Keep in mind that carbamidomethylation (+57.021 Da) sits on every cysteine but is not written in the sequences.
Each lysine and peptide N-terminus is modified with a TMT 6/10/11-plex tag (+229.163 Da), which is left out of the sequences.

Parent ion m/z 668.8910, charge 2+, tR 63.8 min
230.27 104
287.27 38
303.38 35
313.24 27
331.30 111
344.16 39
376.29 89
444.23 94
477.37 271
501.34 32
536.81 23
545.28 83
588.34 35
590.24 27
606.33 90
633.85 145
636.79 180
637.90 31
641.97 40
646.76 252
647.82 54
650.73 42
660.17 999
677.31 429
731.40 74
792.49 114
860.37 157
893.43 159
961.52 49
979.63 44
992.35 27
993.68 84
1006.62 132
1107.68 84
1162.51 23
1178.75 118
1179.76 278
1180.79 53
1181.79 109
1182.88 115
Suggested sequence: TLTDAETK, probability 99%
Modified residues: only the fixed ones | Elemental formula: C52[13C]8H103N11[15N]2O20 | Monoisotopic mass: 1335.7651 Da | Bonds covered: 7 of 7 | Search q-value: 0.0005 | Neutral mass: 1335.767 Da | Order not shown by the fragments: none
Identified fragments:
303.38 a1
331.30 b1
376.29 y1
444.23 b2
477.37 y2
545.28 b3
588.34 y3-H2O
606.33 y3
660.17 parent-H2O++
677.31 y4
731.40 b5
792.49 y5
860.37 b6
893.43 y6
961.52 b7
1006.62 y7

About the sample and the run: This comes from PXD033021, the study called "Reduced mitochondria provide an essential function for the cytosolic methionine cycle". The sample under study is from Paratrimastix pyriformis. The sample: material: cells; tmt channels: differential centrifugation subcellular fractions (LOPIT). Proteins were cut into peptides with trypsin. Fragment spectra were generated by CID and measured on Orbitrap Fusion. MS2 resolution: low (0.5 m/z tolerance).